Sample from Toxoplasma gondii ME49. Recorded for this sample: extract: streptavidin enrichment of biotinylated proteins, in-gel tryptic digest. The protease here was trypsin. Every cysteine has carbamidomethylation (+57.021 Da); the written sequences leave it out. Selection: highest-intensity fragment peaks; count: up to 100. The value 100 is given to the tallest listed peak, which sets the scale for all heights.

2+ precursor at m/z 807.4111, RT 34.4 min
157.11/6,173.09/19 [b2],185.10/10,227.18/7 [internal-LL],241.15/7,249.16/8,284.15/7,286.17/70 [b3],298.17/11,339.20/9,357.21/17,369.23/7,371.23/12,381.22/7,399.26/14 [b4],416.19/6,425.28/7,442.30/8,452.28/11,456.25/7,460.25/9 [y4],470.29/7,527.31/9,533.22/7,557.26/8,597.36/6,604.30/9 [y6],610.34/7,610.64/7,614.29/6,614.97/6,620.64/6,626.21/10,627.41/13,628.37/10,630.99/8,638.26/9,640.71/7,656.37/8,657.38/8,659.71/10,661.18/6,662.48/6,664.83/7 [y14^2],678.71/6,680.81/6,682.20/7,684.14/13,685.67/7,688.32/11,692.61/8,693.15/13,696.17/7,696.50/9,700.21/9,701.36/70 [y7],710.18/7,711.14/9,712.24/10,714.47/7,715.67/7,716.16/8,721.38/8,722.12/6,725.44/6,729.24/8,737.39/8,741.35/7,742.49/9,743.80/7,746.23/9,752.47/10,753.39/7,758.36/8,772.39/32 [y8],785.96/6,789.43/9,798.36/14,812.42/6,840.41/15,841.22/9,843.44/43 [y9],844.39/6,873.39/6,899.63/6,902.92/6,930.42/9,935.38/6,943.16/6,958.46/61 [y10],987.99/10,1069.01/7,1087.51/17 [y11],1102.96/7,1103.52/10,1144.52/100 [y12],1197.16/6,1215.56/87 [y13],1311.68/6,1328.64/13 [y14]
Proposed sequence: TALLAGEN(deam)AAPSGPSTR (confidence 0.99)
PTMs: deamidation on N8
Calculated mass: 1612.8057 Da
Error: +1.2 ppm
Bond coverage: 11 of 16
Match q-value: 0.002
Protein's organism: Toxoplasma gondii